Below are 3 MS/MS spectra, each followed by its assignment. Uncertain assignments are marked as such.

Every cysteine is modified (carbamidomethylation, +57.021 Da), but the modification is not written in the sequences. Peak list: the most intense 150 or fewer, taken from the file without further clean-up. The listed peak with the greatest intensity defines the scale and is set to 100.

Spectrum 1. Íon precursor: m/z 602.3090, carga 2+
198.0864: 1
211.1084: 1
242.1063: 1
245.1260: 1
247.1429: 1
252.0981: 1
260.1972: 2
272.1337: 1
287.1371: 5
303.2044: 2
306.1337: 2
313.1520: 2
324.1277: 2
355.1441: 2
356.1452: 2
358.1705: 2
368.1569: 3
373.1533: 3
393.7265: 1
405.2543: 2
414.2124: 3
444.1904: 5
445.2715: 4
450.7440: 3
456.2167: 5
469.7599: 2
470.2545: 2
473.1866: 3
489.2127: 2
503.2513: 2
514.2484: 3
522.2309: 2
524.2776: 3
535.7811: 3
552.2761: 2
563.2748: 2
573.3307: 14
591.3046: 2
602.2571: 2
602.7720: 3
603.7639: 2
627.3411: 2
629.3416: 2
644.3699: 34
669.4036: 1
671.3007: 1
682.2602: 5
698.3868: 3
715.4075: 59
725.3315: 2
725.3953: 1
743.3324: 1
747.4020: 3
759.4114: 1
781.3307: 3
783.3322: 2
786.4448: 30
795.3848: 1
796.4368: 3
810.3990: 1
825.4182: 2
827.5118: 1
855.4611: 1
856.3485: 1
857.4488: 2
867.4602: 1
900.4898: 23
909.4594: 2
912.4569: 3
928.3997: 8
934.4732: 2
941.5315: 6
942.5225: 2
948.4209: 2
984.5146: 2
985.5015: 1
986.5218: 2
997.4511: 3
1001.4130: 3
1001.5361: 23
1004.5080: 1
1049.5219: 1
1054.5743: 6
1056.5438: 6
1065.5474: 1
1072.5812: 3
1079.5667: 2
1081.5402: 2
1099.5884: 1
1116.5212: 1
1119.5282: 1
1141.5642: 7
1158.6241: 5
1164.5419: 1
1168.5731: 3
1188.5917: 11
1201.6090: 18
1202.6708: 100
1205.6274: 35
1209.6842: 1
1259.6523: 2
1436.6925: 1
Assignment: MATNAAAQNAIK (confidence 99%)
PTMs: none
Elemental formula: C49H86N16O17S
Calculated monoisotopic mass: 1202.6078 Da
Precursor mass error: -3.6 ppm
Share of listed intensity explained: 39%
Stretches of unproven order: N9-A10, I11-K12
Peak identities:
  260.1972 y2+ +IK
  445.2715 y4+ +NA
  573.3307 y5+ +Q
  644.3699 y6+ +A
  715.4075 y7+ +A
  786.4448 y8+ +A
  393.7265 y8++
  900.4898 y9+ +N
  450.7440 y9++
  1001.5361 y10+ +T
  1072.5812 y11+ +A
  489.2127 b5+
  627.3411 y6-NH3+
  698.3868 y7-NH3+
  984.5146 y10-NH3+
  1054.5743 y11-H2O+
  856.3485 b9-NH3+
  287.1371 internal-ATN
  358.1705 internal-ATNA

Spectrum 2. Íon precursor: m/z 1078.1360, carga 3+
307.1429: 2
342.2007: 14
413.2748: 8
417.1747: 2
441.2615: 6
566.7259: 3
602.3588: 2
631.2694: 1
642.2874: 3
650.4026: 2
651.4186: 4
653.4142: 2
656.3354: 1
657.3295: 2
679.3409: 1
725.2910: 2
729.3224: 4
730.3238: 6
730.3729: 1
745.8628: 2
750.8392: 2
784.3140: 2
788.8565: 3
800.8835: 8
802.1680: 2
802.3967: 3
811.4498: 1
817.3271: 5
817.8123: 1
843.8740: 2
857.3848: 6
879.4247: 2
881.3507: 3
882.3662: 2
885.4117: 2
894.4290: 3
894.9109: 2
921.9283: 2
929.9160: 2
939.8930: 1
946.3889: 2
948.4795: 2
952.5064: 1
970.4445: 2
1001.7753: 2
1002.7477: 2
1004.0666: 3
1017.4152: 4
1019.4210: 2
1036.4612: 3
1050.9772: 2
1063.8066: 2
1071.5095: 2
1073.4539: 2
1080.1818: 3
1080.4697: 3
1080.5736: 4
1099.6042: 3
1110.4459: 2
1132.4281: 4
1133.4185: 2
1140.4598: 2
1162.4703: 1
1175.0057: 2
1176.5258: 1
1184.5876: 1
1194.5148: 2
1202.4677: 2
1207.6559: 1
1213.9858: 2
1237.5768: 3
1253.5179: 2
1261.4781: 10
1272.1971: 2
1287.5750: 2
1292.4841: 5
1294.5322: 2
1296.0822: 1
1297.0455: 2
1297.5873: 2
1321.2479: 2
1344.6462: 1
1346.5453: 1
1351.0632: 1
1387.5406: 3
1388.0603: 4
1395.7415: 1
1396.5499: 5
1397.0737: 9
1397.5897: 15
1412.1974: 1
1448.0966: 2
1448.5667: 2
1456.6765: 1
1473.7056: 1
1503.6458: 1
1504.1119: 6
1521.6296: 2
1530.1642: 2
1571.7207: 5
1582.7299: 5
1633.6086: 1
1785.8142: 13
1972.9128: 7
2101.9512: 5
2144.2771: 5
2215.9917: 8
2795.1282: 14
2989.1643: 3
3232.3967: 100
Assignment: ILDVPLCKEDCQQWWEDCQSSFTCK (confidence 99%)
PTMs: only the fixed ones
Elemental formula: C138H206N36O46S4
Calculated monoisotopic mass: 3231.3770 Da
Precursor mass error: +2.8 ppm
Share of listed intensity explained: 51%
Stretches of unproven order: P5-L6, K8-Q12, S21-T23, C24-K25
Peak identities:
  307.1429 y2+ +CK
  642.2874 y5+ +SFT
  729.3224 y6+ +S
  857.3848 y7+ +Q
  1017.4152 y8+ +C
  1132.4281 y9+ +D
  566.7259 y9++
  1261.4781 y10+ +E
  1633.6086 y12+ +WW
  817.3271 y12++
  881.3507 y13++ +Q
  1396.5499 y21++
  1002.7477 y23+++ +DV
  342.2007 b3+ +ILD
  441.2615 b4+ +V
  651.4186 b6+ +PL
  811.4498 b7+ +C
  1785.8142 b14+
  1050.9772 b16++ +WE
  2215.9917 b17+ +D
  1202.4677 y18-H2O++
  1387.5406 y21-H2O++
  1388.0603 y21-NH3++
  2989.1643 y23-NH3+
  1582.7299 b13-NH3+
  413.2748 a4+
  3232.3967 precursor+

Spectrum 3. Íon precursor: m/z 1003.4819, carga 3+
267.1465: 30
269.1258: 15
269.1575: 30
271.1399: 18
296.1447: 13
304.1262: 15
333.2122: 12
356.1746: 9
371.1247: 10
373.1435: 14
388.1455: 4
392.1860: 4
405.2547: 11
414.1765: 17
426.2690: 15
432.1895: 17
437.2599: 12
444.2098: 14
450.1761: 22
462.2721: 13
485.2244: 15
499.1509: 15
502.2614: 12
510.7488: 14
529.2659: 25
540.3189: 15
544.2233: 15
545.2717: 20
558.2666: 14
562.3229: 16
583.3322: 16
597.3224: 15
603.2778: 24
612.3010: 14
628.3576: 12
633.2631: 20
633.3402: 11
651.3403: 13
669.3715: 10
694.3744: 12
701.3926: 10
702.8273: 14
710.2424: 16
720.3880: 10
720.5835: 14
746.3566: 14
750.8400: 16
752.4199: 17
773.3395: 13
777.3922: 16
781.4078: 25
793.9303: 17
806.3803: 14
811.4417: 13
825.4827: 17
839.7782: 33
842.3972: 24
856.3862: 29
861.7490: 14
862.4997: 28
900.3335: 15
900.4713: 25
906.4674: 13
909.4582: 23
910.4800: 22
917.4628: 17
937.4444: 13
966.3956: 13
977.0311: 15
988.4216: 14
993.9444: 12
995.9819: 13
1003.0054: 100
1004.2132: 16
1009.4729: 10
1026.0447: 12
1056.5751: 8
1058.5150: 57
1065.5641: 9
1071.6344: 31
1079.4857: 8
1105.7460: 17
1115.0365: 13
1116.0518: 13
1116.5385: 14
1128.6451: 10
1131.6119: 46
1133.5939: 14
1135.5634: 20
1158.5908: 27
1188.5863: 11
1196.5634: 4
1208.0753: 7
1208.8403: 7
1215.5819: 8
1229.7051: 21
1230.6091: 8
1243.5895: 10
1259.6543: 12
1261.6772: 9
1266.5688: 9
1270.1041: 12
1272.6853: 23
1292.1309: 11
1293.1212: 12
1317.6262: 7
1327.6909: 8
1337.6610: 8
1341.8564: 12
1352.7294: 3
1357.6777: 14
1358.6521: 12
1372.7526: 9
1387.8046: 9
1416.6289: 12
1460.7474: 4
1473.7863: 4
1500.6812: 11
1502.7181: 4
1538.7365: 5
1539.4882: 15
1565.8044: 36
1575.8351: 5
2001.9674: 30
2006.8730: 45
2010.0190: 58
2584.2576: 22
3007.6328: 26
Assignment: FFMPAWNLEITGTYAQTEMGHGTHLR (confidence 60%)
Peak identities:
  583.3322 y5+
  720.3880 y6+ +H
  1337.6610 y12+
  1500.6812 y13+ +Y
  750.8400 y13++
  2001.9674 y18+
  1115.0365 y20++ +NL
  1208.0753 y21++ +W
  1243.5895 y22++ +A
  1292.1309 y23++ +P
  861.7490 y23+++
  267.1465 a2+

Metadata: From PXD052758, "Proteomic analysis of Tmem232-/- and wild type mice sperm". The analysed material came from Mus musculus. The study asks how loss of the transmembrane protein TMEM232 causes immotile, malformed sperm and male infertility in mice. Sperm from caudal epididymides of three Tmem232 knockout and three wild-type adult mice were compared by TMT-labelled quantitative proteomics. enzyme=trypsin. Tandem mass spectra were obtained on timsTOF Pro. Multiply charged fragments may be listed at their singly charged m/z, since the data were charge-deconvoluted.